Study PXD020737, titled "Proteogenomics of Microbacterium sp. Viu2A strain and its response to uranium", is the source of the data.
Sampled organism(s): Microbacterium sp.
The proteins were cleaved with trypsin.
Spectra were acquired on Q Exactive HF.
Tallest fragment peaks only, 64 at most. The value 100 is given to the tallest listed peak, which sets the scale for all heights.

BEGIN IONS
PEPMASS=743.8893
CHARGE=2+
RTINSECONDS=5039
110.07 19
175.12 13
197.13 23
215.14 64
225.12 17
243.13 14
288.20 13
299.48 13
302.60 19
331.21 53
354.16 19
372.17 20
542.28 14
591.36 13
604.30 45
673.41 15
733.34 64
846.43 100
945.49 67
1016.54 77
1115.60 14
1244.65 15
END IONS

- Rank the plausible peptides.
  1) EIEVAVLESADGVR (very strong, 99%)

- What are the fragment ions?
  846.43 = y8; 1016.54 = y10; 945.49 = y9; 733.34 = y7; 215.14 = a2; 331.21 = y3; 604.30 = y6; 372.17 = b3; 354.16 = b3-H2O; 225.12 = b2-H2O; 1244.65 = y12; 542.28 = b5; 1115.60 = y11; 243.13 = b2; 175.12 = y1

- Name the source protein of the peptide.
  D-alanine--D-alanine ligase (ddl, A0AAJ5SLT5, Microbacterium maritypicum), residues 233 to 246.

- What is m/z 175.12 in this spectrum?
  m/z 175.12 = y1; the last residue (R), charge 1+.